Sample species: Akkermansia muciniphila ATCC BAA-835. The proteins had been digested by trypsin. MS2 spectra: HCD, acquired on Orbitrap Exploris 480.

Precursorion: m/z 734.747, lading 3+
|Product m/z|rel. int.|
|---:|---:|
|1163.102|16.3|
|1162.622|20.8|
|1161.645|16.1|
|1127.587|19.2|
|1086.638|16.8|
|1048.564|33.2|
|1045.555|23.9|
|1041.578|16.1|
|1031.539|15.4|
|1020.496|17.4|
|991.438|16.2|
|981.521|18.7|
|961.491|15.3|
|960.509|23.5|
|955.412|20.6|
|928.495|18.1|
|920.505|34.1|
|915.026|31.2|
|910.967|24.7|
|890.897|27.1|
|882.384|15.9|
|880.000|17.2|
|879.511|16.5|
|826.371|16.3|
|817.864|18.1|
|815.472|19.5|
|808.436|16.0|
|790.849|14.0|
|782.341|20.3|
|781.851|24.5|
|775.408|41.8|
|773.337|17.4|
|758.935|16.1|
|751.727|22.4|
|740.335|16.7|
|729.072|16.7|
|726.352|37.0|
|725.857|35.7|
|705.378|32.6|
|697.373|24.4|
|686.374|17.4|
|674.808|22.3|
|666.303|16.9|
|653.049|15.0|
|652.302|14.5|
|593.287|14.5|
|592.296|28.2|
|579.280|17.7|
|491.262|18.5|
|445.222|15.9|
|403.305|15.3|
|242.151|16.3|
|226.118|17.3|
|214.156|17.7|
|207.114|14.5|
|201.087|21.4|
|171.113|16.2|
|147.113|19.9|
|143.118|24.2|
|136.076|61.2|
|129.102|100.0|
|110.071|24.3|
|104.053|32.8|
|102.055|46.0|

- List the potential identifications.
  MNKAQLIELIQSKLGADTTK [confident, 99%]

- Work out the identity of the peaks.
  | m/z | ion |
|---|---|
| 147.11 | y1 |
| 592.30 | y6 |
| 705.38 | y7 |
| 920.51 | y9 |
| 1048.56 | y10 |
| 1161.65 | y11 |
| 758.94 | y14++ |
| 815.47 | y15++ |
| 879.51 | y16++ |
| 915.03 | y17++ |
| 653.05 | y18+++ |
| 445.22 | b4 |
| 686.37 | b6 |
| 928.50 | b8 |
| 1041.58 | b9 |
| 129.10 | y1-H2O |
| 1031.54 | y10-NH3 |
| 729.07 | precursor-NH3+++ |
| 242.15 | int LGA |
| 102.06 | imm. E |
| 104.05 | imm. M |